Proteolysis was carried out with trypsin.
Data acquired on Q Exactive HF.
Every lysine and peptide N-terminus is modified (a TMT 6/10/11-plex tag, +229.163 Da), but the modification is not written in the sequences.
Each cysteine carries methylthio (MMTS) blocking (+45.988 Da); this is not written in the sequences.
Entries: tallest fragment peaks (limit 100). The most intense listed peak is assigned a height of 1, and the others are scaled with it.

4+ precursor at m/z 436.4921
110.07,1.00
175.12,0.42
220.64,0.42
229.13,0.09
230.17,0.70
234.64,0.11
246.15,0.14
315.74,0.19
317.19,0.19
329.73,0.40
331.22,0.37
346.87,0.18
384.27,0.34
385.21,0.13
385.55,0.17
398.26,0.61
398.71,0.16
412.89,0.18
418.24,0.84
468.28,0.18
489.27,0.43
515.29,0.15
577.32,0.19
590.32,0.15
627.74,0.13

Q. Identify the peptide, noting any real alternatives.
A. AKHQDDTATAAR
Chance of being right: 99%

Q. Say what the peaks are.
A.
| m/z | ion |
|---|---|
| 110.07 | Imm-H |
| 175.12 | y1 |
| 229.13 | y2-NH3 |
| 230.17 | cleaved tag |
| 246.15 | y2 |
| 317.19 | y3 |
| 329.73 | b2^2 |
| 346.87 | b5^3 |
| 385.21 | b6^3 |
| 385.55 | b6^3 M+1 |
| 398.26 | b3^2 |
| 418.24 | y4 |
| 489.27 | y5 |
| 577.32 | b6^2 |
| 590.32 | y6 |

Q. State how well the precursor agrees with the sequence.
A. Since the calculated m/z is 436.4942, the error works out to -4.8 ppm.

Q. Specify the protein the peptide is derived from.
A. Coiled-coil and C2 domain-containing protein 1A (Cc2d1a, Q66HA5, Rattus norvegicus), residues 266 to 277.